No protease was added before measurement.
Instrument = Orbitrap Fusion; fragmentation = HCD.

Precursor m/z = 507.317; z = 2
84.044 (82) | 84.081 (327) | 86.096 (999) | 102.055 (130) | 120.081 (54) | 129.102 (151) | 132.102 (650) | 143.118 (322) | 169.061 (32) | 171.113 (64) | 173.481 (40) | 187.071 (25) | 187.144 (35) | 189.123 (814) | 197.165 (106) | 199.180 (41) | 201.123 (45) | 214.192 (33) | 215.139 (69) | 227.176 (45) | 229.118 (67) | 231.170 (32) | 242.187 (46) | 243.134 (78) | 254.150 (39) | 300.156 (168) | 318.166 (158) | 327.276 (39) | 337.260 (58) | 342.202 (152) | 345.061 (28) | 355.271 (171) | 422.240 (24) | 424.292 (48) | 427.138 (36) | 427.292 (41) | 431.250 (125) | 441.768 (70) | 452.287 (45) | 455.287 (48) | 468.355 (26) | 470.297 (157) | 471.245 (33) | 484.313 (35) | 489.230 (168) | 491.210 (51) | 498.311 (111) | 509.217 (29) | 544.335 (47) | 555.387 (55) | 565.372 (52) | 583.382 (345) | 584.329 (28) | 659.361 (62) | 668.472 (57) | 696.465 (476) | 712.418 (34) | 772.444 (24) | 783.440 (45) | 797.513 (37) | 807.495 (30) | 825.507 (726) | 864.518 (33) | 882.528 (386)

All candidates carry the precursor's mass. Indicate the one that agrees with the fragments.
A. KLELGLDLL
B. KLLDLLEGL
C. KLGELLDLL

KLLDLLEGL, option B. Totals of matched b and y ions: 6 for A, 15 for B and 5 for C.

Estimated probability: 99%
Labelled peaks: 132.102 = y1; 189.123 = y2; 318.166 = y3; 431.250 = y4; 544.335 = y5; 659.361 = y6; 772.444 = y7; 242.187 = b2; 355.271 = b3; 470.297 = b4; 583.382 = b5; 696.465 = b6; 825.507 = b7; 882.528 = b8; 441.768 = b8++; 171.113 = y2-H2O; 300.156 = y3-H2O; 337.260 = b3-H2O; 452.287 = b4-H2O; 565.372 = b5-H2O; 807.495 = b7-H2O; 864.518 = b8-H2O; 214.192 = a2; 327.276 = a3; 555.387 = a5; 668.472 = a6; 797.513 = a7; 498.311 = prec-H2O++; 169.061 = internal EG-H2O; 187.071 = internal EG; 199.180 = internal LL-CO; 201.123 = internal LD-CO; 215.139 = internal LE-CO; 227.176 = internal LL; 229.118 = internal LD; 243.134 = internal LE; 342.202 = internal LLD; 455.287 = internal LLDL; 471.245 = internal DLLE; 84.044 = imm E-H2O; 84.081 = imm K-NH3; 86.096 = imm L/I; 102.055 = imm E